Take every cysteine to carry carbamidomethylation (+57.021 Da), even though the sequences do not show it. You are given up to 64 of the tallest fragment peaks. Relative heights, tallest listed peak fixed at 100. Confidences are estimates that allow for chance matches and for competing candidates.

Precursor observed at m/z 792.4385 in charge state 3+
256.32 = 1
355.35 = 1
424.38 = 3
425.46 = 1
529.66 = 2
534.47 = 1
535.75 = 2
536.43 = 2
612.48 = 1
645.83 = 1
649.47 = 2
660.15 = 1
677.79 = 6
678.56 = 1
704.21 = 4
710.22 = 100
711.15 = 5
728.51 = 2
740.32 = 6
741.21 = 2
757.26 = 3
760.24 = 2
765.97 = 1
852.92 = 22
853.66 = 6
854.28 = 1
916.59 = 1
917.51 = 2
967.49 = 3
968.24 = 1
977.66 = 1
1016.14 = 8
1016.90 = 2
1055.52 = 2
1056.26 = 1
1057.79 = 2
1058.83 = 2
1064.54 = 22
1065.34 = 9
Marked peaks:
- 1057.79: y10
- 740.32: y14^2
- 852.92: y16^2
- 967.49: y18^2
- 677.79: y19^3
- 1064.54: y20^2
- 710.22: y20^3
- 757.26: b14^2
- 1058.83: y10 13C
Sequence: TM(ox)PPTKPQPPARPPPPVLPANR [90%]
Mods: oxidation on M2 | Chemical formula: C107H175N31O28S | Calculated monoisotopic mass: 2374.2944 Da | Mass error: -0.3 ppm | Cleavages seen: 7 of 21 | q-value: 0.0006 | Source protein: Programmed cell death 6-interacting protein (PDCD6IP, Q8WUM4) | Species: Homo sapiens | Precursor neutral mass: 2374.294 Da

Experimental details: The analysed material came from Homo sapiens. Conditions of this sample: strain: MDA-MB-231; material: cells; extract: avidin pulldown of biotinylated proteins. Protein digestion was performed with trypsin. MS/MS acquired on LTQ Orbitrap Velos. The fragment scans are low resolution (about ±0.5 m/z).